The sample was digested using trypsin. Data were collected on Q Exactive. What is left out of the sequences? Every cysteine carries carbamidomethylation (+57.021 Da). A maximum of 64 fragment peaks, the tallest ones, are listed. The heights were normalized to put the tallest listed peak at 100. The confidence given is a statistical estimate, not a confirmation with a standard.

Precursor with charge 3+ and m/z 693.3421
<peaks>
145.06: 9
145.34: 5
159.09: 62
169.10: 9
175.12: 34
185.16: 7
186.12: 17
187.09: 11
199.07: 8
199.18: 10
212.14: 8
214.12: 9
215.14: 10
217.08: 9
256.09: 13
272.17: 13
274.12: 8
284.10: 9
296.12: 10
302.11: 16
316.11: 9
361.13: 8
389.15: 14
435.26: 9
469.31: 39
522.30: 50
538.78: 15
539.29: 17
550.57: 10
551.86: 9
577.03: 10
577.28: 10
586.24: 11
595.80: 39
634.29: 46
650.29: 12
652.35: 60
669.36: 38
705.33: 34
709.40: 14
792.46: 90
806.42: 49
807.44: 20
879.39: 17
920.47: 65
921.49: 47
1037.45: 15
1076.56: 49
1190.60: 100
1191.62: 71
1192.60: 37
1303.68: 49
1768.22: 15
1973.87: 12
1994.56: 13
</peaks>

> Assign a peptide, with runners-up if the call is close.
GSESDWIINGVNHFSIFR
Posterior probability: 0.99
Runners-up: nothing close

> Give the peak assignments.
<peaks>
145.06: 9 [b2]
145.34: 5 [n/a]
159.09: 62 [immonium W]
169.10: 9 [n/a]
175.12: 34 [y1]
185.16: 7 [n/a]
186.12: 17 [internal-VN-CO]
187.09: 11 [n/a]
199.07: 8 [internal-SE-H2O]
199.18: 10 [n/a]
212.14: 8 [n/a]
214.12: 9 [internal-VN]
215.14: 10 [n/a]
217.08: 9 [internal-SE]
256.09: 13 [b3-H2O]
272.17: 13 [n/a]
274.12: 8 [internal-DW-CO]
284.10: 9 [n/a]
296.12: 10 [n/a]
302.11: 16 [internal-DW]
316.11: 9 [n/a]
361.13: 8 [b4]
389.15: 14 [internal-SDW]
435.26: 9 [y3]
469.31: 39 [n/a]
522.30: 50 [y4]
538.78: 15 [y9 2+]
539.29: 17 [y9 2+ M+1]
550.57: 10 [n/a]
551.86: 9 [n/a]
577.03: 10 [n/a]
577.28: 10 [n/a]
586.24: 11 [n/a]
595.80: 39 [y10 2+]
634.29: 46 [n/a]
650.29: 12 [n/a]
652.35: 60 [y11 2+]
669.36: 38 [y5]
705.33: 34 [b13 2+]
709.40: 14 [n/a]
792.46: 90 [n/a]
806.42: 49 [y6]
807.44: 20 [n/a]
879.39: 17 [n/a]
920.47: 65 [y7]
921.49: 47 [n/a]
1037.45: 15 [n/a]
1076.56: 49 [y9]
1190.60: 100 [y10]
1191.62: 71 [n/a]
1192.60: 37 [n/a]
1303.68: 49 [y11]
1768.22: 15 [n/a]
1973.87: 12 [n/a]
1994.56: 13 [n/a]
</peaks>

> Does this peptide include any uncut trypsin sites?
There are none.